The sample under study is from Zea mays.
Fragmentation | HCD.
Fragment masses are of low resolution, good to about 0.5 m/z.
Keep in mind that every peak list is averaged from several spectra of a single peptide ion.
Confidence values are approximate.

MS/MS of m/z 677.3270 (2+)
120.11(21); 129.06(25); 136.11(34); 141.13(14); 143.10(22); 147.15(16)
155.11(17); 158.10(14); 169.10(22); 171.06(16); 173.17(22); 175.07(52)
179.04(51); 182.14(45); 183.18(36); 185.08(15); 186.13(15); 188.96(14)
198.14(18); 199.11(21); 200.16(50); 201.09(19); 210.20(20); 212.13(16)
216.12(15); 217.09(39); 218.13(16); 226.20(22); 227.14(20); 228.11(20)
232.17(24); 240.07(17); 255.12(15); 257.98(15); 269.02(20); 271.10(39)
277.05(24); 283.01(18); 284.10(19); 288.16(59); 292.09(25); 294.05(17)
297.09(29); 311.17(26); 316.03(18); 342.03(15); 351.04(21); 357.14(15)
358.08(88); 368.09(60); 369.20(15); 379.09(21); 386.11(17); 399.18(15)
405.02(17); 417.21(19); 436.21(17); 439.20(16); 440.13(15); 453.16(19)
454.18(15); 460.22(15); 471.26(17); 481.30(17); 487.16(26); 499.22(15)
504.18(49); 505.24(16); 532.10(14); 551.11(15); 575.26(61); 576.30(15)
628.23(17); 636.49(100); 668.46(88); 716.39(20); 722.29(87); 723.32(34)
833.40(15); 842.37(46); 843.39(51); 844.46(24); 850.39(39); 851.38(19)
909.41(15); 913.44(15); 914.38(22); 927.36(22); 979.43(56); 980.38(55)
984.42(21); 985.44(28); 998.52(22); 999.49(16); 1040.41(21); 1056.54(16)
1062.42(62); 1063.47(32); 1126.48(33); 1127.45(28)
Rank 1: QVM(ox)EQFASEIR
Est. probability: 0.99
Modifications: oxidation on M3
Calculated monoisotopic mass: 1352.6395 Da
Intensity explained: 32%
Bonds covered: 8 of 10
Fragment ions: {"175.07": "y1", "288.16": "y2", "417.21": "y3", "575.26": "y5", "722.29": "y6", "850.39": "y7", "979.43": "y8", "1126.48": "y9", "228.11": "b2", "399.18": "y3-H2O", "357.14": "b3-H2O", "358.08": "b3-NH3", "200.16": "a2", "487.16": "b4-NH3 or y4-NH3", "504.18": "b4 or y4", "668.46": "precursor-H2O++", "120.11": "immonium F", "576.30": "y5 isotope", "723.32": "y6 isotope", "851.38": "y7 isotope", "1127.45": "y9 isotope"}